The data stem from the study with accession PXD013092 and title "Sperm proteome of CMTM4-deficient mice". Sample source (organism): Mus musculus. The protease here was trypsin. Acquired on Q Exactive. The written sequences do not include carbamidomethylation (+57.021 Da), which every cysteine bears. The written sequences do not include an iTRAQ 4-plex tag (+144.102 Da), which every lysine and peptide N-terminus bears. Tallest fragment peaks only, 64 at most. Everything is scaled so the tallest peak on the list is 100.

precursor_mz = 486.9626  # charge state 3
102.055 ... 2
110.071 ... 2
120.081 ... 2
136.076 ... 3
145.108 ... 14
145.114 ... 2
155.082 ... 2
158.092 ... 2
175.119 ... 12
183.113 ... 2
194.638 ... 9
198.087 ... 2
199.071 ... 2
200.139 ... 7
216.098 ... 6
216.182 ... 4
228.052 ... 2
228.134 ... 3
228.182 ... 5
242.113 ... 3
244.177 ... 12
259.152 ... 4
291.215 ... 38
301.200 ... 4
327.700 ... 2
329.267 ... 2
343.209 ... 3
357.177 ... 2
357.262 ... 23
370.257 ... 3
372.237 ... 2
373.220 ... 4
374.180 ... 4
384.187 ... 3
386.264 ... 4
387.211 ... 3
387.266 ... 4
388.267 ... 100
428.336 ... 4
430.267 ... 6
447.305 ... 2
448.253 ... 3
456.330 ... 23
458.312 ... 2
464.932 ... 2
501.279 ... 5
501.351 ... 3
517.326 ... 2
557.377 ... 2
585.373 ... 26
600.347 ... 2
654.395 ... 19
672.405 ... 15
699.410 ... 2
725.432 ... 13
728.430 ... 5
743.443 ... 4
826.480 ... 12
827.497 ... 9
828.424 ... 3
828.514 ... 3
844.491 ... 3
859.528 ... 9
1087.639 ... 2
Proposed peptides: {"VIVESATNIPK": "99%"}
Chemical formula: C60[13C]6H115N15[15N]2O19
Calculated mass: 1457.8697 Da
Precursor mass error: -2.6 ppm
Bond coverage: 10 of 10
Source protein: Myoferlin (Myof, Q69ZN7)
Position in protein: 4-14
Neutral mass: 1457.866 Da
Order not shown by the fragments: none
Identified fragments:
imm E 102.055
intact tag 145.108
y2²⁺ 194.638
int(TN-H2O) 198.087
int(NI-CO) 200.139
int(TN) 216.098
a1 216.182
int(NI) 228.134
b1 244.177
y1 291.215
a2 329.267
b2 357.262
y2-H2O 370.257
y2 388.267
a3 428.336
b3 456.330
y3 501.351
a4 557.377
b4 585.373
b5-H2O 654.395
b5 672.405
y5-NH3 699.410
b6-H2O 725.432
b6 743.443
b7-H2O 826.480
b7 844.491